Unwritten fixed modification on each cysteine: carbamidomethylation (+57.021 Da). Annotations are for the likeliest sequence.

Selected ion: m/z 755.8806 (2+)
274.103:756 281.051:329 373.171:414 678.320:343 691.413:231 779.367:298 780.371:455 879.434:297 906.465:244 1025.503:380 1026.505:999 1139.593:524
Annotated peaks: {"y5": 678.32, "y6": 779.37, "y8": 1025.50, "b3": 274.10, "b4": 373.17}
Possible identities:
1) SDAVLFVTPEYNR, 0.90
Mods: none
Molecular formula: C68H103N17O22
Calculated monoisotopic mass: 1509.7464 Da
Matched intensity: 42%
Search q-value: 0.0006
Order not fixed by the main ion series: S1-A3, F6-V7, P9-R13

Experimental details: Experimental condition: material: biological traces on historical clothing; extract: SDS-PAGE single band, trypsin digest. Protease used: trypsin. MS/MS acquired on Orbitrap Astral.